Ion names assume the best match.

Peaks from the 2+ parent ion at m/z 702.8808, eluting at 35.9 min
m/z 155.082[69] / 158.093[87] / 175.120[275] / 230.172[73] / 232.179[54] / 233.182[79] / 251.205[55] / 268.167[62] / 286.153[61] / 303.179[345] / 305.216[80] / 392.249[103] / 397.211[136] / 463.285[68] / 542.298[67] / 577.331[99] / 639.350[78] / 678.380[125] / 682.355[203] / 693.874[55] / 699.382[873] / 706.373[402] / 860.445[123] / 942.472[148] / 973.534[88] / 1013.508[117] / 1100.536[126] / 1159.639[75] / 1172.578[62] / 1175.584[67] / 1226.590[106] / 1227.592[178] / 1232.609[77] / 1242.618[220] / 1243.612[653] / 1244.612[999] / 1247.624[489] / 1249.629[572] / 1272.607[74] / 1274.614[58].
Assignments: {"y1-NH3": 158.093, "y1": 175.120, "int(PGL)": 268.167, "y3-NH3": 286.153, "y3": 303.179, "tag ion": 305.216, "b1": 392.249, "int(EPGL)": 397.211, "b2": 463.285, "b4": 577.331, "a5": 678.380, "y7-NH3": 682.355, "precursor-H2O++": 693.874, "y7": 699.382, "b5": 706.373, "b7": 860.445, "y10": 942.472, "b8": 973.534, "y11": 1013.508}
Peptide: [TMTpro]-SAGGEPGLEAGR
Match confidence: very high
Modifications: a TMTpro tag on the N-terminus
Molecular formula: C52[13C]7H98N16[15N]2O21
Calculated mass: 1403.7329 Da
Matched intensity: 45%
Bonds covered: 8 of 11
Taxon: Mus musculus
Neutral mass: 1403.747 Da

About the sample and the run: Organism of origin: Mus musculus. Recorded for this sample: run type: fraction series; material: hippocampus; fraction: 20. The protease here was trypsin. Fragmentation was carried out by HCD, with Orbitrap Exploris 480 as the instrument.